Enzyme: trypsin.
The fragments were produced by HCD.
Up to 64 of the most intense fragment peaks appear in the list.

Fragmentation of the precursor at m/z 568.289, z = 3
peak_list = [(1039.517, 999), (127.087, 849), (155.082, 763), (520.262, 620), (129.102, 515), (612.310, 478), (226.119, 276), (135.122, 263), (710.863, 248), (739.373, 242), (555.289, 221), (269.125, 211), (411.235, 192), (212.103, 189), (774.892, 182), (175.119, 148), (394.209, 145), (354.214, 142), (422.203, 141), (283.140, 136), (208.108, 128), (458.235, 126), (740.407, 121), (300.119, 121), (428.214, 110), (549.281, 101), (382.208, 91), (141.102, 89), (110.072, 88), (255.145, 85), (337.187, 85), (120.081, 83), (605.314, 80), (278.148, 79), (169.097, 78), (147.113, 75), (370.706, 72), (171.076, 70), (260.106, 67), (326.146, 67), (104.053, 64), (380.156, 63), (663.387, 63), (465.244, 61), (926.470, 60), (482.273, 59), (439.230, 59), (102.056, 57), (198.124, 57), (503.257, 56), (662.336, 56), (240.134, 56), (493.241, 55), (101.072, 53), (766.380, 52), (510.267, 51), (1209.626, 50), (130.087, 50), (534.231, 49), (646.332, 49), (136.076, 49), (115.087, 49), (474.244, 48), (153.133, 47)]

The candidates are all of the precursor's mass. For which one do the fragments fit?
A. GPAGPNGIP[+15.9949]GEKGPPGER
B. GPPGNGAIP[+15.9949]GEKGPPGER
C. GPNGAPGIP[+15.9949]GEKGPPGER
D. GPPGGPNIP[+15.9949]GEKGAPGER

The answer is A.

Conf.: 90%
Annotated peaks: y10+ = 1039.517, a2+ = 127.087, b2+ = 155.082, y10++ = 520.262, y6+ = 612.310, b3+ = 226.119, y14++ = 710.863, y15++ = 739.373, y5+ = 555.289, int GPN = 269.125, int PN = 212.103, y16++ = 774.892, y1+ = 175.119, b4+ = 283.140, b3-H2O+ = 208.108, y4+ = 458.235, y7+ = 740.407, int P[+15.9949]GE = 300.119, int P[+15.9949]GEK = 428.214, y17+++ = 549.281, int PNGI = 382.208, int PA-CO = 141.102, a4+ = 255.145, y12++ = 605.314, y5++ = 278.148, int PA = 169.097, y7++ = 370.706, int P[+15.9949]G = 171.076, int GPNG = 326.146, y9+ = 926.470, Imm-E = 102.056, a3+ = 198.124, y13++ = 662.336, y16-NH3++ = 766.380, y12+ = 1209.626, b7-NH3+ = 534.231, b8-H2O+ = 646.332